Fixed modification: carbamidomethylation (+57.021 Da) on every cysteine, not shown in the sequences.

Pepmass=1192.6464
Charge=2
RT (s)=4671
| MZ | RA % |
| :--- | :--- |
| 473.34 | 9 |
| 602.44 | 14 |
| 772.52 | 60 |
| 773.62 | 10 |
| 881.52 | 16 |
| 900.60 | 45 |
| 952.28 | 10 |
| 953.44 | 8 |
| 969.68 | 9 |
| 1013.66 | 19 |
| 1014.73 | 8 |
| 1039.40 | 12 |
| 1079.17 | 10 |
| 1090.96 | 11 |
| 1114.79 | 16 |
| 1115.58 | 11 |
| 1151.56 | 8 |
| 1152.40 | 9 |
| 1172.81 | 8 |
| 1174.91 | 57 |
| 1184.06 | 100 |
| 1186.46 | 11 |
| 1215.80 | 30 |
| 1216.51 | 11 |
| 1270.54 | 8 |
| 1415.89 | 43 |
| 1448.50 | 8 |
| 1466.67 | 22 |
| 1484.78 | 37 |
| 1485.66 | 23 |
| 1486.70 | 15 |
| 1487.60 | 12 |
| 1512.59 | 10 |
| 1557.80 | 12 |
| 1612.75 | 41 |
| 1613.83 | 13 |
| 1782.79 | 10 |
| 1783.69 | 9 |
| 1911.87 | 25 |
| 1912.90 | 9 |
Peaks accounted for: 473.34 -> y5, 602.44 -> y6, 772.52 -> y8, 900.60 -> y9, 1013.66 -> y10, 1114.79 -> y11, 1215.80 -> y12, 1415.89 -> y14, 1557.80 -> y16, 1079.17 -> y21++, 969.68 -> b9, 1270.54 -> b12, 1484.78 -> b14, 1612.75 -> b15, 1782.79 -> b17, 1911.87 -> b18, 881.52 -> b8-NH3, 1039.40 -> b10-NH3, 1151.56 -> b11-H2O, 1466.67 -> b14-H2O, 1184.06 -> parent-H2O++, 773.62 -> y8 isotope, 1014.73 -> y10 isotope, 1485.66 -> b14 isotope, 1613.83 -> b15 isotope, 1783.69 -> b17 isotope, 1912.90 -> b18 isotope
Suggested sequence: NIWANDLAASLTTLQGLEGIVGK (near certain)
PTMs: none; Theoretical neutral mass: 2383.2747 Da; Mass error: +1.5 ppm; Bonds covered: 10 of 22; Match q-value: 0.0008; Precursor neutral mass: 2383.278 Da; Order taken from the database: N1-I2, W3-L7, S10-L11, G16-L17, G19-K23

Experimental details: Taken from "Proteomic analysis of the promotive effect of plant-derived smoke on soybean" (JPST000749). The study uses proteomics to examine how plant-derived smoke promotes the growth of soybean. Experimental condition: organism: Glycine max (soybean). Digestion of the proteins employed trypsin. Analysis was carried out on LTQ Orbitrap. MS2 resolution: low (0.5 m/z tolerance).